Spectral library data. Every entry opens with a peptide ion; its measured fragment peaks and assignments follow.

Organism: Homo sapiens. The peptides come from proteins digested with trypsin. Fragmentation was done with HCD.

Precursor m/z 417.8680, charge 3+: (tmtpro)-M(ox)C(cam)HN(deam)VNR
[
136.075/129,
145.060/124,
156.076/86,
157.060/123,
158.092/138 (y1-NH3),
166.061/89,
173.055/79,
175.071/84,
175.118/690 (y1),
179.092/93,
203.066/128,
207.087/95,
207.642/739,
221.640/557,
227.840/239,
230.169/89,
235.118/203,
251.158/76,
265.156/171,
272.134/121 (y2-NH3),
281.182/83,
304.214/90,
305.213/368 (tag ion),
313.664/263,
322.669/788,
323.224/87,
329.176/148,
347.235/77,
361.176/86,
372.743/212,
373.193/168,
378.185/83,
387.190/445,
388.229/498 (y3),
388.250/122,
388.286/81,
396.534/119 (p-CH4SO^3),
400.689/103,
414.276/181,
421.269/999,
435.206/113,
442.272/395,
444.211/385,
457.251/131,
486.229/107 (y4-NH3),
493.211/122,
501.724/170,
503.255/420 (y4),
505.295/76,
513.808/110,
520.283/86,
529.304/89,
530.236/117 (b6-H2O^2),
533.805/134,
542.319/280,
548.281/152 (b2-CH4SO),
640.313/105 (y5),
644.330/250,
680.395/173,
681.393/212,
685.406/150,
686.410/167,
687.411/204,
773.371/121
]
Probability: 0.98

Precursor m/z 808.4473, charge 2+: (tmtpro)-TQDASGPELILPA
[
120.080/155,
136.075/104,
141.102/45,
155.081/146 (GP internal),
167.081/73,
175.119/57,
183.149/60 (LP-CO internal),
187.107/999 (y2),
199.107/185 (PE-CO internal),
199.180/39,
211.144/55 (LP internal),
212.103/74,
213.086/48,
226.118/48,
227.102/585 (PE internal),
227.139/204,
227.842/357,
230.170/113,
253.093/37,
255.133/381,
256.129/66,
284.123/190 (GPE internal),
300.191/109 (y3),
305.213/180 (tag ion),
323.224/71,
325.177/45,
326.170/91,
340.186/85 (PEL internal),
368.216/37,
371.156/117 (SGPE internal),
388.286/99,
395.206/57,
397.207/40 (GPEL internal),
406.262/97 (b1),
423.717/75,
451.318/205,
454.228/59,
472.242/40,
481.249/106,
522.767/43,
534.319/83 (b2),
536.764/149,
545.769/195,
548.370/38,
564.403/52,
602.311/105,
649.345/387 (b3),
718.477/75,
720.382/425 (b4),
759.407/110,
779.422/60,
789.403/142 (b5-H2O),
846.425/208 (b6-H2O),
864.435/848 (b6),
909.036/51,
920.527/54,
948.438/56,
1048.586/44,
1062.536/68 (a8),
1090.530/654 (b8),
1175.620/56 (a9),
1203.615/351 (b9),
1316.697/211 (b10),
1429.780/122 (b11)
]
Probability: 0.99

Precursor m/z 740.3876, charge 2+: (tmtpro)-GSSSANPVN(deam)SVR
[
158.092/77 (y1-NH3),
159.112/97 (SV-CO internal),
169.133/48,
175.118/320 (y1),
187.107/60 (SV internal),
212.139/24,
227.838/49,
227.846/51,
230.169/59,
255.144/21,
257.160/44 (y2-NH3),
274.187/27 (y2),
305.213/39 (tag ion),
312.154/30 (PVN(deam) internal),
343.208/32 (y3-H2O),
344.192/40 (y3-NH3),
361.218/999 (y3),
362.236/23 (b1),
369.224/25,
387.197/37,
430.239/38,
441.208/30,
449.266/32 (b2),
458.233/39 (y4-H2O),
459.218/84 (y4-NH3),
476.244/331 (y4),
536.298/44 (b3),
595.335/22 (a4),
623.329/64 (b4),
655.338/49 (y6-NH3),
666.373/29 (a5),
669.892/22,
672.365/66 (y6),
691.409/25,
691.912/30,
694.367/95 (b5),
731.381/85 (p-H2O^2),
769.380/31 (y7-NH3),
780.413/29 (a6),
786.408/23 (y7),
808.409/321 (b6),
857.441/27 (y8),
905.460/30 (b7),
944.474/30 (y9),
1004.529/70 (b8),
1118.541/22 (y11),
1119.556/185 (b9),
1175.558/26,
1247.589/26,
1250.603/46,
1300.616/23,
1301.609/45,
1304.625/29,
1305.643/40,
1306.627/25,
1307.628/38,
1317.631/83,
1318.630/275,
1319.630/276,
1321.637/148,
1322.641/217,
1323.643/217,
1324.646/228,
1352.642/24
]
Probability: 0.99

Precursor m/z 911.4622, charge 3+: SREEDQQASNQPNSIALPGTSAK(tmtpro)
[
155.081/119 (PG internal),
167.081/53,
175.118/103,
184.071/53 (SN-H2O internal),
184.107/37 (PN-CO internal),
202.082/72 (SN internal),
212.102/169 (PN internal),
227.113/52 (b2-NH3),
227.842/229,
230.170/92,
256.129/43 (PGT internal),
272.171/36,
281.124/217 (PNS-H2O internal),
284.087/55,
299.134/221 (PNS internal),
305.213/103 (tag ion),
323.224/81,
367.196/40,
388.287/60,
394.207/51,
423.752/57 (y6-H2O^2),
432.758/209 (y6^2),
451.318/277 (y1),
483.254/35 (PNSIA internal),
502.224/45 (b4),
522.355/173 (y2),
609.387/197 (y3),
617.250/275 (b5),
637.271/56 (b11^2),
645.424/55,
710.433/98 (y4),
719.414/71,
742.476/135,
745.308/71 (b6),
767.455/171 (y5),
777.826/48 (b14-NH3^2),
786.335/66 (b14^2),
813.981/149,
814.898/52,
822.987/103,
834.371/35 (b15-NH3^2),
845.371/68 (a7),
846.497/106 (y6-H2O),
862.973/128,
864.508/999 (y6),
873.366/111 (b7),
879.965/267,
885.490/41,
893.485/67,
916.409/74 (a8),
944.402/144 (b8),
977.593/87 (y7),
983.462/51 (b18^2),
1031.434/67 (b9),
1048.629/83 (y8),
1145.476/116 (b10),
1245.539/169 (a11),
1256.511/50 (b11-NH3),
1273.535/393 (b11),
1756.783/46,
1840.873/55 (a17),
1841.875/87 (a17+i),
1868.870/45 (b17),
1869.868/85 (b17+i)
]
Probability: 0.99

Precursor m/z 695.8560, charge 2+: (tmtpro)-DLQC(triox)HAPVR
[
141.102/20 (AP-CO internal),
153.102/20,
158.092/38 (y1-NH3),
169.097/25 (AP internal),
169.133/101 (PV-CO internal),
175.118/344 (y1),
181.097/36,
181.108/22 (HA-CO internal),
196.108/21,
197.128/53 (PV internal),
209.103/36 (HA internal),
214.154/22,
227.843/53,
230.170/45,
233.180/20,
245.095/38,
257.160/35 (y2-NH3),
274.186/38 (y2),
284.171/20,
305.213/71 (tag ion),
311.207/21,
349.693/20,
353.229/43 (y3-H2O),
354.213/136 (y3-NH3),
358.206/61,
371.239/999 (y3),
388.287/49,
392.245/31 (a1),
407.260/42,
420.240/207 (b1),
425.249/41 (y4-NH3),
439.260/41,
442.276/600 (y4),
451.318/51,
471.235/25,
503.234/35,
505.328/30 (a2),
520.304/39,
533.324/148 (b2),
534.355/42,
550.350/26,
562.307/22 (y5-NH3),
579.334/482 (y5),
633.387/75 (a3),
633.423/40,
646.346/94,
654.869/76,
661.382/448 (b3),
677.412/28,
686.414/34,
704.423/529,
730.403/262,
812.375/64 (b4),
813.513/30,
823.471/31,
839.466/55,
867.461/245,
877.509/20,
921.439/44 (a5),
938.500/37,
941.461/41,
949.434/65 (b5),
1005.458/35,
1020.471/64 (b6)
]
Probability: 0.90

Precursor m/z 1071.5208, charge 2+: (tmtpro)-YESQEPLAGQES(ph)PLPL
[
120.080/34,
138.055/31,
139.086/34,
167.081/105,
181.060/34,
183.149/173,
186.087/53 (GQ internal),
195.076/76,
199.071/37,
211.144/71 (y2-H2O),
227.836/37,
227.844/163,
229.154/999 (y2),
230.170/50,
250.118/138,
252.170/32,
258.108/32 (QE internal),
278.113/66,
280.165/85,
296.123/78,
305.213/90 (tag ion),
323.224/62,
327.129/34,
356.228/32,
363.202/32,
378.141/70 (S(ph)PL internal),
381.212/40,
384.150/45,
440.281/51 (a1),
451.318/100,
467.259/51 (PLAGQ internal),
468.276/138 (b1),
519.755/33,
550.386/32,
566.291/45,
569.323/44 (a2),
577.259/43,
594.286/87,
597.319/184 (b2),
648.385/34,
665.322/129,
684.350/134 (b3),
701.375/34,
737.513/57,
762.375/32,
784.413/75 (a4),
794.397/44 (b4-H2O),
812.408/277 (b4),
847.464/48,
875.459/55,
913.455/131 (a5),
923.439/43 (b5-H2O),
940.444/36,
941.450/912 (b5),
1038.502/109 (b6),
1123.589/75 (a7),
1151.586/311 (b7),
1222.623/365 (b8),
1279.643/107 (b9),
1296.670/38,
1407.704/138 (b10),
1536.745/79 (b11),
1605.765/118 (b12-H3PO4),
1815.902/48 (b14-H3PO4)
]
Probability: 0.99